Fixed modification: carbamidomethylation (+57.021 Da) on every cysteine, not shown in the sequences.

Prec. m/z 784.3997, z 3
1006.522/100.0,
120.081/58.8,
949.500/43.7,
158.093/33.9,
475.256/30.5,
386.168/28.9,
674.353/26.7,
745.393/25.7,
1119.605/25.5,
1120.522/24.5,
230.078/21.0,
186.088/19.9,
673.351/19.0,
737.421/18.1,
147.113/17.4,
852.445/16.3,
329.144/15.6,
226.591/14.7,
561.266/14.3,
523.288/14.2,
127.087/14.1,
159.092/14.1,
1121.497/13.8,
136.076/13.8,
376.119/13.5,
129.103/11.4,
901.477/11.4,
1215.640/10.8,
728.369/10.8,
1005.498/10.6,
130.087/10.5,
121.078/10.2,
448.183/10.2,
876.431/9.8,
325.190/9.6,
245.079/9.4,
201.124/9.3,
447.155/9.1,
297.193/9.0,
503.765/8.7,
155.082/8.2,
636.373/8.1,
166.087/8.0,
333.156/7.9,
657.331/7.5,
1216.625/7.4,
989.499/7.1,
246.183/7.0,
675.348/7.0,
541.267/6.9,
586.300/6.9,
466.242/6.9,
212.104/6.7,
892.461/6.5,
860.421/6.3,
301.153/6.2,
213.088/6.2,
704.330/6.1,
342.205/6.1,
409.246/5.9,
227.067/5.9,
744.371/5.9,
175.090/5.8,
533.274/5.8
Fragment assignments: none
Top hit: no reliable match

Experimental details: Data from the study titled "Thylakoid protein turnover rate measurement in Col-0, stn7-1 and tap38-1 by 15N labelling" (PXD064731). Species: Arabidopsis thaliana. Conditions of this sample: strain: Col-0; genotype: wild type; treatment: 15N metabolic labelling. Proteins were cut into peptides with trypsin. MS/MS on Orbitrap Exploris 240, fragmentation by HCD.